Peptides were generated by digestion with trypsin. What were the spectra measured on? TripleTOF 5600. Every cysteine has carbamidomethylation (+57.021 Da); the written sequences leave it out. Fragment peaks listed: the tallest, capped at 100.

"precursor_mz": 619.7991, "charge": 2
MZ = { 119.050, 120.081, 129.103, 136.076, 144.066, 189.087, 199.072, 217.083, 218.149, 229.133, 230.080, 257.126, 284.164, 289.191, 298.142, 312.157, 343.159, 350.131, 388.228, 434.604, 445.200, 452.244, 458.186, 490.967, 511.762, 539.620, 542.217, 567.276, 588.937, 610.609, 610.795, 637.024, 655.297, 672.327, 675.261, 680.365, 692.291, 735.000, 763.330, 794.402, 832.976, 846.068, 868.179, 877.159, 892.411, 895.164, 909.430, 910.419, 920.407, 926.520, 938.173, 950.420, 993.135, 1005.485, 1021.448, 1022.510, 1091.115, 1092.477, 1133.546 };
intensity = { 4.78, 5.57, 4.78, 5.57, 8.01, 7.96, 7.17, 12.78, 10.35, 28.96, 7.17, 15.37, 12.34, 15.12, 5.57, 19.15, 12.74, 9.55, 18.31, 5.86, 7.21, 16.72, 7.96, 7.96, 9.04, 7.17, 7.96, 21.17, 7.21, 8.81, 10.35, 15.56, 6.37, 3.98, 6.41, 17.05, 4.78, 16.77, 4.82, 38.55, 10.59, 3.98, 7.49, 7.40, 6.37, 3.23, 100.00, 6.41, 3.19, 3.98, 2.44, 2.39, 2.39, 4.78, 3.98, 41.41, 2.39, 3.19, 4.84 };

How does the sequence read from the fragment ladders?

From precursor m/z 619.7991 and charge 2+, the neutral mass comes to 1237.584 Da.

y series, C-terminal end first, starting from the mass of water plus a proton (19.018):
y2 218.149: +199.131 = a mass that would fit A + K
y3 289.191: +71.042 = A
y4 452.244: +163.053 = Y
y5 567.276: +115.032 = D
y6 680.365: +113.089 = L/I
y7 794.402: +114.037 = N
y8 909.430: +115.028 = D
y9 1022.510: +113.080 = L/I
Last y ion to MH+: 216.08 = a mass that would fit D + T, or E + S

b series (read from the N-terminus; start 1.007, a proton):
b2 217.083: +216.076 = a mass that would fit D + T, or E + S
b4 445.200: +228.117 = a mass that would fit D + L/I, or E + V
b6 672.327: +227.127 = a mass that would fit A + R, or L/I + N, or Q + V
b8 950.420: +278.093 = a mass that would fit D + Y, or F + M, or M + M(+15.99)
b9 1021.448: +71.028 = A
b10 1092.477: +71.029 = A
(MH+ - H2O) less the final b ion: 128.10 = K

The steps fix (216.076 Da)LDNLDYAAK, where a mass stands for residues that they leave open. Any L could be I.

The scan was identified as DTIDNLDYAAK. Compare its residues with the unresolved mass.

216.076 Da is DT, whose residues add up to 216.075.
Whole peptide: calculated 1237.583 Da, measured 1237.584.

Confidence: firm
Annotated peaks: 218.149 is y2 | 289.191 is y3 | 452.244 is y4 | 567.276 is y5 | 680.365 is y6 | 794.402 is y7 | 909.430 is y8 | 1022.510 is y9 | 511.762 is y9++ | 217.083 is b2 | 445.200 is b4 | 672.327 is b6 | 950.420 is b8 | 1021.448 is b9 | 1092.477 is b10 | 129.103 is y1-H2O | 892.411 is y8-NH3 | 1005.485 is y9-NH3 | 199.072 is b2-H2O | 312.157 is b3-H2O | 542.217 is b5-NH3 | 655.297 is b6-NH3 | 189.087 is a2 | 610.795 is precursor-H2O++ | 343.159 is internal IDN | 458.186 is internal DNLD | 136.076 is Imm-Y